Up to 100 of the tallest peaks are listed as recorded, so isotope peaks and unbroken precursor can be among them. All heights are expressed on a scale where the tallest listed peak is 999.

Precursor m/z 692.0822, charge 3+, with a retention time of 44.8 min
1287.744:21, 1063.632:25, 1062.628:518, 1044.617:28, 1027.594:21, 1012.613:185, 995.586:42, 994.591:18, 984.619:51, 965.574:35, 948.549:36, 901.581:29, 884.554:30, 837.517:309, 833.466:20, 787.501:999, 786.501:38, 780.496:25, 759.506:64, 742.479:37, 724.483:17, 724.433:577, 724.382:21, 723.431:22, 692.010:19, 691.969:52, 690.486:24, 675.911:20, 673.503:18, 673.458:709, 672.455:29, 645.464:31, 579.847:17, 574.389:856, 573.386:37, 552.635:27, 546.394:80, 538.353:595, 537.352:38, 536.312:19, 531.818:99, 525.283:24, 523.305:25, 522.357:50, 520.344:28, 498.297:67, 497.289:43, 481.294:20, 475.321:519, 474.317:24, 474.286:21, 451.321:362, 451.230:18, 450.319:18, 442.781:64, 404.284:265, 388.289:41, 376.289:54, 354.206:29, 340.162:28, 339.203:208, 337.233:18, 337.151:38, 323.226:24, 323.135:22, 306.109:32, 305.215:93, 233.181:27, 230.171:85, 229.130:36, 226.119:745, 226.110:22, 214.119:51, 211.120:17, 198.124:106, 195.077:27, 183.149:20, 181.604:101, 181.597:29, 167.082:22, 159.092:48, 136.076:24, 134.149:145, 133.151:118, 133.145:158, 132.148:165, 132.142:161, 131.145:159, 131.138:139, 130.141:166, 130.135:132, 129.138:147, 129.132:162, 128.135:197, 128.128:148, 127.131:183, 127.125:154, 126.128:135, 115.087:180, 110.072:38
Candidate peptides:
1. [TMTpro]-VAVVNPQPQLWSK[TMTpro] (0.99)
Mods: a TMTpro tag on the N-terminus and a TMTpro tag on K13 | Molecular formula: C84[13C]14H158N20[15N]4O24 | Explained intensity: 86% | Source protein: Ras association (RalGDS/AF-6) and pleckstrin homology domains 1 (Raph1, F2Z3U3) | Position in protein: 1116-1128 | Measured neutral mass: 2073.225 Da | Stretches of unproven order: none
Peak assignments: 126.128 reporter ion; 127.125 reporter ion; 127.131 reporter ion; 128.128 reporter ion; 128.135 reporter ion; 129.132 reporter ion; 129.138 reporter ion; 130.135 reporter ion; 130.141 reporter ion; 131.138 reporter ion; 131.145 reporter ion; 132.142 reporter ion; 132.148 reporter ion; 133.145 reporter ion; 133.151 reporter ion; 134.149 reporter ion; 159.092 imm(W); 198.124 internal PQ-CO; 214.119 internal VN; 226.119 internal PQ; 305.215 cleaved tag; 339.203 internal PQL; 340.162 internal NPQ; 354.206 y3-NH3^2+; 376.289 a1; 404.284 b1; 451.230 internal PQPQ; 451.321 y1; 474.286 y5-H2O^2+; 475.321 b2; 520.344 y2-H2O; 523.305 y6-NH3^2+; 525.283 internal PQLW; 531.818 y6^2+; 538.353 y2; 546.394 a3; 574.389 b3; 645.464 a4; 673.458 b4; 724.433 y3; 759.506 a5; 787.501 b5; 837.517 y4; 884.554 b6; 948.549 y5-NH3; 965.574 y5; 984.619 a7; 995.586 b7-NH3; 1012.613 b7; 1044.617 y6-H2O; 1062.628 y6; 1063.632 y6 isotope; 1287.744 y8

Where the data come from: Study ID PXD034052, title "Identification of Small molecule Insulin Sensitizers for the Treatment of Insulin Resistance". Sampled organism(s): Mus musculus. The study develops a luminescence-based high-throughput assay for GLUT4 translocation and identifies a small-molecule insulin sensitizer that acts through Unc119 proteins, independently of PPAR. Proteomics samples were TMTpro 16-plex labelled, pooled and fractionated, so each run holds a mix of conditions. Sample conditions: multiplex: pooled TMTpro-16plex channels of mixed experimental conditions. Proteolysis was carried out with trypsin. Spectra were acquired by HCD fragmentation; the instrument was Orbitrap Eclipse.